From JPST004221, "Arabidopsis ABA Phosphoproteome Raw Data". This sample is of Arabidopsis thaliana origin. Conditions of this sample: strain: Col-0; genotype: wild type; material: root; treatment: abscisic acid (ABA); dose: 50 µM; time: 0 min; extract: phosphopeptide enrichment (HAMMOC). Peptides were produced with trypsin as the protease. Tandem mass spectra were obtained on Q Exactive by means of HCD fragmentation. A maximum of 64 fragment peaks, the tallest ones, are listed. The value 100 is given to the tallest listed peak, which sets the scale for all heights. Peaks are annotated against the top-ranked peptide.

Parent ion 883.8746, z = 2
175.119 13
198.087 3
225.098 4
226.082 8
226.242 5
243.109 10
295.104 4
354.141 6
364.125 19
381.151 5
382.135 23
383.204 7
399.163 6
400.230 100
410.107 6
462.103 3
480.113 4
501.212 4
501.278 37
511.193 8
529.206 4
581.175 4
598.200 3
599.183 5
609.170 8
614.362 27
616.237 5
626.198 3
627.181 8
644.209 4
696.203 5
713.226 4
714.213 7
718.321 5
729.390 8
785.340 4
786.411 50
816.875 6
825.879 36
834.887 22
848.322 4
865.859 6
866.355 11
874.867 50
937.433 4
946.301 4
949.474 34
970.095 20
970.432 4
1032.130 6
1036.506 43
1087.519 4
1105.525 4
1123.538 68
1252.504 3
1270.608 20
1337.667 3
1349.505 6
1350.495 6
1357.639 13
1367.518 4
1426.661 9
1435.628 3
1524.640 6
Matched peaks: 175.12 [y1 +R]; 400.23 [y3 +PQ]; 501.28 [y4 +T]; 614.36 [y5 +L]; 729.39 [y6 +D]; 786.41 [y7 +G]; 949.47 [y8 +Y]; 1036.51 [y9 +S]; 1123.54 [y10 +S]; 1270.61 [y11 +F]; 1357.64 [y12 +S]; 1524.64 [y13 +S[+79.9663]]; 243.11 [b2 +QN]; 410.11 [b3 +S[+79.9663]]; 644.21 [b5 +SF]; 1367.52 [b12]; 383.20 [y3-NH3]; 1105.53 [y10-H2O]; 1426.66 [y13-H3PO4]; 225.10 [b2-H2O]; 226.08 [b2-NH3]; 399.16 [b4-H3PO4]; 480.11 [b4-NH3]; 626.20 [b5-H2O]; 627.18 [b5-NH3]; 713.23 [b6-H2O]; 714.21 [b6-NH3]; 1349.51 [b12-H2O]; 1350.50 [b12-NH3]; 834.89 [precursor-H3PO4 2+]; 874.87 [precursor-H2O 2+]
Candidates:
* QNS[+79.9663]SFSSYGDLTPQR, almost certain, 99%
Molecular formula: C71H108N21O30P
Calculated monoisotopic mass: 1765.7309 Da
Precursor error: +2.1 ppm
Matched intensity: 71%
Backbone bonds with an ion: 12 of 14
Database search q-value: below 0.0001
Precursor neutral mass: 1765.735 Da